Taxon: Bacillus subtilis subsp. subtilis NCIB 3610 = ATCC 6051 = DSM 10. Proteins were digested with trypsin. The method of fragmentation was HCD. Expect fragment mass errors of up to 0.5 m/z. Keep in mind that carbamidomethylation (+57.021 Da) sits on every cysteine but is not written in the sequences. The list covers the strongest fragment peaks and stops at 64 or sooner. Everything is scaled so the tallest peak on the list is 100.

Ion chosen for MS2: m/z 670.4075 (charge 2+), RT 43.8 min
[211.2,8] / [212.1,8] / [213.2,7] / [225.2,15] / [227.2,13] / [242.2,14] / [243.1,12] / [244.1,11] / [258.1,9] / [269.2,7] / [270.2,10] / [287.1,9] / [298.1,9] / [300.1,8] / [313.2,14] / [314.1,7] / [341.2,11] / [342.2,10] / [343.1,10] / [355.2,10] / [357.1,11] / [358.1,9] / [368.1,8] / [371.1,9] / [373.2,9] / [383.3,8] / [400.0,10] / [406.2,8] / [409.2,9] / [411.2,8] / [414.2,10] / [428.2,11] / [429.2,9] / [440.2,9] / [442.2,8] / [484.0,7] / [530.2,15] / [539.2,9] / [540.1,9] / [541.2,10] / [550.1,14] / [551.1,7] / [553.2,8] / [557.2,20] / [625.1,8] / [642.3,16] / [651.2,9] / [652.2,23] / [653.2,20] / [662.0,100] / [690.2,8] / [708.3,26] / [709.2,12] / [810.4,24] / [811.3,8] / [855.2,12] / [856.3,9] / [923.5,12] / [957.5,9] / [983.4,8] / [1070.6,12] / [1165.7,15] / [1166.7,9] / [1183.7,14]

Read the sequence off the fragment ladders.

Neutral precursor mass: 1338.800 Da, from m/z 670.4075 at charge 2+.

Beginning at water plus a proton (19.018), read the y ions from the C-terminus:
y? 530.2: +511.2 = an open gap
y? 957.5: +427.3 = an open gap
y? 1070.6: +113.1 = L/I
y? 1183.7: +113.1 = L/I
Taking the last y ion from MH+ leaves 156.1 = R

Start at 1.007 (a proton) and follow the b series from the N-terminus:
b2 270.2: +269.2 = tentatively L/I + R, order unknown
b3 383.3: +113.1 = L/I
b4 440.2: +56.9 = G
b5 553.2: +113.0 = L/I
b7 810.4: +257.2 = tentatively A + W, or C(+57.02) + P, or E + K/Q, or R + T, order unknown
b8 923.5: +113.1 = L/I
b10 1165.7: +242.2 = tentatively E + L/I, or K/Q + N, order unknown
Gap from the last b ion to MH+ - H2O: 156.1 = R

The steps fix RLLGL[gap 257.2]L[gap 242.2]R, where a mass stands for residues that they leave open. Mass does not tell L from I, so L stands for either.

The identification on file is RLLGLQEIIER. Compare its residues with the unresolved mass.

Gap 257.2 -> QE (257.101)
Gap 242.2 -> IE (242.127)
Total: 1338.798 Da calculated, 1338.800 Da from the precursor.

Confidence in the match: high, 99%
Ion assignments: 530.2 y4+; 957.5 y8+; 1070.6 y9+; 1183.7 y10+; 270.2 b2+; 383.3 b3+; 440.2 b4+; 553.2 b5+; 810.4 b7+; 923.5 b8+; 1165.7 b10+; 642.3 y5-NH3+; 242.2 a2+; 355.2 a3+; 811.3 b7+ isotope; 1166.7 b10+ isotope